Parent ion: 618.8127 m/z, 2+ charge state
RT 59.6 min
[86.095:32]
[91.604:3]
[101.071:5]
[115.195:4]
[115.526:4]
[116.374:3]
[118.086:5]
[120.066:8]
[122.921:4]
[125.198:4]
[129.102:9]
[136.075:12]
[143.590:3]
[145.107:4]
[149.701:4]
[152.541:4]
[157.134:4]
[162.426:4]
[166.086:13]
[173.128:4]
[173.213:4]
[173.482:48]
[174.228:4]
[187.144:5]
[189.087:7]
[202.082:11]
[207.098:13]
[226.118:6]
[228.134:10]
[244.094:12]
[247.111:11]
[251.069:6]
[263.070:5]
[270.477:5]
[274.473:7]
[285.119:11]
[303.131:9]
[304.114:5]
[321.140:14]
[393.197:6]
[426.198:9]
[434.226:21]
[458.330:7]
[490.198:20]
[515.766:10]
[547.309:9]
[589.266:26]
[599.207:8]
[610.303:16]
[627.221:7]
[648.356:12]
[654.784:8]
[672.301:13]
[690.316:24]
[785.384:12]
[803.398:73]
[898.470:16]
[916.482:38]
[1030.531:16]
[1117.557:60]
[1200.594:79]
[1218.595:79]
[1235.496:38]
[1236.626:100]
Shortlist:
- VM(+15.99)DQVTIINST	99%
Modified residues: oxidation on M2
Molecular formula: C51H89N13O20S
Theoretical neutral mass: 1235.6068 Da
Mass error: +3.3 ppm
Explained intensity: 49%
Cleavages seen: 8 of 10
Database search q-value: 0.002
From protein: 2-amino-3-ketobutyrate coenzyme A ligase, mitochondrial (GCAT, O75600)
Protein positions: 252-262
Protein's organism: Homo sapiens
Neutral mass: 1235.611 Da
Residues whose order the peaks leave open: V1-M2, D3-Q4
Labelled peaks:
[86.095:32] [L/I immonium]
[91.604:3] [?]
[101.071:5] [Q immonium]
[115.195:4] [?]
[115.526:4] [?]
[116.374:3] [?]
[118.086:5] [?]
[120.066:8] [y(1)]
[122.921:4] [?]
[125.198:4] [?]
[129.102:9] [?]
[136.075:12] [?]
[143.590:3] [?]
[145.107:4] [?]
[149.701:4] [?]
[152.541:4] [?]
[157.134:4] [?]
[162.426:4] [?]
[166.086:13] [?]
[173.128:4] [?]
[173.213:4] [?]
[173.482:48] [?]
[174.228:4] [?]
[187.144:5] [?]
[189.087:7] [y(2)-H2O]
[202.082:11] [internal NS]
[207.098:13] [y(2)]
[226.118:6] [?]
[228.134:10] [internal QV]
[244.094:12] [internal DQ]
[247.111:11] [b(2)]
[251.069:6] [?]
[263.070:5] [internal M(+15.99)D]
[270.477:5] [?]
[274.473:7] [?]
[285.119:11] [?]
[303.131:9] [y(3)-H2O]
[304.114:5] [y(3)-NH3]
[321.140:14] [y(3)]
[393.197:6] [?]
[426.198:9] [b(4)-CH4SO]
[434.226:21] [y(4)]
[458.330:7] [?]
[490.198:20] [b(4)]
[515.766:10] [?]
[547.309:9] [y(5)]
[589.266:26] [b(5)]
[599.207:8] [?]
[610.303:16] [precursor-NH3 2+]
[627.221:7] [?]
[648.356:12] [y(6)]
[654.784:8] [?]
[672.301:13] [b(6)-H2O]
[690.316:24] [b(6)]
[785.384:12] [b(7)-H2O]
[803.398:73] [b(7)]
[898.470:16] [b(8)-H2O]
[916.482:38] [b(8)]
[1030.531:16] [b(9)]
[1117.557:60] [b(10)]
[1200.594:79] [?]
[1218.595:79] [?]
[1235.496:38] [?]
[1236.626:100] [?]

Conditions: Organism(s): Homo sapiens. Sample details: run type: fraction series; strain: SK-N-MC expressing HLA-A*02:01; material: cells; health: Ewing sarcoma; treatment: untreated; extract: HLA class I peptides (bb7.2 immunoprecipitation); fraction: 8. Protease: none. Acquisition was done on Orbitrap Fusion.